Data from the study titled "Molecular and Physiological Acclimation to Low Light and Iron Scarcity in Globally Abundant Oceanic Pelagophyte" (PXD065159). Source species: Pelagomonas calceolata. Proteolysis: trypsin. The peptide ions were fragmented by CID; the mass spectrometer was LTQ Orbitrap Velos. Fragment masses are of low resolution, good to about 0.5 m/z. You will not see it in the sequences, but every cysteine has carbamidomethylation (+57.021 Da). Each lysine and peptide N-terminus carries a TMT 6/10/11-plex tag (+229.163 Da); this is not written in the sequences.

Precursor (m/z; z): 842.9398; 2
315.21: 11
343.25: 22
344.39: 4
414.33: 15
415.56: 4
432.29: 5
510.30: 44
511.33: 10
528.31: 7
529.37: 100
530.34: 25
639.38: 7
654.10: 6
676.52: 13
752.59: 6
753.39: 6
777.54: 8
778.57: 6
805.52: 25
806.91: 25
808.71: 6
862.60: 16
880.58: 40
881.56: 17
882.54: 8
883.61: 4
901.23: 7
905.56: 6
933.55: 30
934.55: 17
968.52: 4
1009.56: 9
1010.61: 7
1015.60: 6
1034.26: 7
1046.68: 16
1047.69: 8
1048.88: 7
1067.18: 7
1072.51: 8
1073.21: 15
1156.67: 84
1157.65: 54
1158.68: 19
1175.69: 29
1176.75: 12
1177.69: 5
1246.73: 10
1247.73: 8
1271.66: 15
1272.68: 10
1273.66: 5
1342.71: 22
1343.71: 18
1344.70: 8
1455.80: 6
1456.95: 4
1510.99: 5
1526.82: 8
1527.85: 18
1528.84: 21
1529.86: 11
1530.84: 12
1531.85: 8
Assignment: LADFEGAIEAYTR - 99%
Modifications: only the fixed ones; Monoisotopic mass: 1683.8671 Da; Mass error: -1.2 ppm; Backbone bonds with an ion: 11 of 12; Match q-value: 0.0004; Protein: Uncharacterized protein (PECAL_4P08360, A0A8J2SSQ9); Residues: 160-172; Species: Pelagomonas calceolata; Stretches of unproven order: Y11-T12
Marked peaks:
510.30,y4
639.38,y5
752.59,y6
880.58,y8
1009.56,y9
1156.67,y10
1271.66,y11
1342.71,y12
343.25,b1
414.33,b2
529.37,b3
676.52,b4
805.52,b5
862.60,b6
933.55,b7
1046.68,b8
1175.69,b9
1246.73,b10
1510.99,b12
315.21,a1
777.54,a5
905.56,a7
530.34,b3 iso1
881.56,y8 iso1
934.55,b7 iso1
1010.61,y9 iso1
1047.69,b8 iso1
1157.65,y10 iso1
1176.75,b9 iso1
1247.73,b10 iso1
1272.68,y11 iso1
1343.71,y12 iso1